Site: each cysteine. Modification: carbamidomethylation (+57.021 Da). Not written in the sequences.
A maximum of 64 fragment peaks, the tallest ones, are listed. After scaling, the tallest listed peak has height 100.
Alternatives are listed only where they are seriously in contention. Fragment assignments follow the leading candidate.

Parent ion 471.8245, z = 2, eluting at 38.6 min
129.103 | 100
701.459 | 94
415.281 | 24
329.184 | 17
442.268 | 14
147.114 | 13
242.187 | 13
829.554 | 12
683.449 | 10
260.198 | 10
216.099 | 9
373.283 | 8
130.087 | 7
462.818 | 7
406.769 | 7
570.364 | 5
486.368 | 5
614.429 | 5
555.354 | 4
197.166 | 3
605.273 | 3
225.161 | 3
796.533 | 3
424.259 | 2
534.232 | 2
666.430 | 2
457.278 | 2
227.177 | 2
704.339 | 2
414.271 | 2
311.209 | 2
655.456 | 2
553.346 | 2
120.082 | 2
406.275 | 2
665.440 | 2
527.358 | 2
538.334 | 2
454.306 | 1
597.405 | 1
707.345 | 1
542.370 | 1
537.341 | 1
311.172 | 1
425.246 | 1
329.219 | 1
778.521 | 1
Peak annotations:
147.11	y1
260.20	y2
373.28	y3
486.37	y4
614.43	y5
701.46	y6
829.55	y7
415.28	y7^2
242.19	b2
329.22	b3
457.28	b4
570.36	b5
683.45	b6
796.53	b7
129.10	y1-H2O
130.09	y1-NH3
597.41	y5-NH3
406.28	y7-H2O^2
406.77	y7-NH3^2
225.16	b2-NH3
311.21	b3-H2O
665.44	b6-H2O
778.52	b7-H2O
542.37	a5
655.46	a6
462.82	precursor-H2O^2
216.10	int(SQ)
227.18	int(IL)
311.17	int(SQI-H2O)
329.18	int(SQI)
442.27	int(SQIL)
Proposed sequence: LKSQILLK
Chance of being right: 99%
Bond coverage: 7 of 7
Source protein: Myosin light chain kinase 2, skeletal/cardiac muscle (MYLK2, Q9H1R3)

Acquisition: The sample derives from Homo sapiens. Proteolysis was carried out with trypsin. Peptides were fragmented with HCD.